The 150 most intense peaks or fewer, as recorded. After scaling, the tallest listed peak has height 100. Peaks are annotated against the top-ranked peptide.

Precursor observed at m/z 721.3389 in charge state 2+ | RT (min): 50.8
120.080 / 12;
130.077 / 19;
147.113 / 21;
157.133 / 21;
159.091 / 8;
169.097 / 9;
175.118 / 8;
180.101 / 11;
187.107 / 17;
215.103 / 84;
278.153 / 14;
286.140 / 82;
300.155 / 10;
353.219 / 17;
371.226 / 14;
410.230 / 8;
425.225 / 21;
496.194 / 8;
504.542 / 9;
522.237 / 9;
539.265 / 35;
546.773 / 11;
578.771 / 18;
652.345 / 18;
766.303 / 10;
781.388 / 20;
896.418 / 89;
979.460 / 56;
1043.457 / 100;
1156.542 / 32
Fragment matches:
Imm-F 120.080
y1 147.113
a2 187.107
b2 215.103
y2 278.153
b3 286.140
int. DAL 300.155
y3 425.225
y8++ 522.237
y4 539.265
y9-CH4SO++ 546.773
y9++ 578.771
y5 652.345
y6 781.388
y7 896.418
y8-CH4SO 979.460
y8 1043.457
y9 1156.542
Peptide matches:
  VDALM(ox)DEINFMK (99%)
PTMs: oxidation on M5 | Formula: C62H100N14O21S2 | Monoisotopic mass: 1440.6629 Da | Intensity explained: 82% | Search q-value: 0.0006 | From protein: Keratin, type II cytoskeletal 5 (KRT5, P13647) | Observed mass: 1440.663 Da | Order not fixed by the main ion series: V1-D2

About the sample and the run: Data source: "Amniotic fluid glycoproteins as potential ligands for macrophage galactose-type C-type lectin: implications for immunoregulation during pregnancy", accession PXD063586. Source organism: Homo sapiens. The study tests whether human amniotic fluid glycoproteins bind the macrophage galactose-type C-type lectin (MGL, CLEC10A), a possible immunoregulatory route during pregnancy. Amniotic fluid proteins were isolated by MGL pull-down and by the GalNAc-binding lectins WFL and VVL, and identified by LC-MS/MS. MGL-isolated proteins were also separated by gel into fractions. Sample details: material: amniotic fluid. The proteins underwent trypsin digestion. Spectra were acquired on Orbitrap Exploris 480.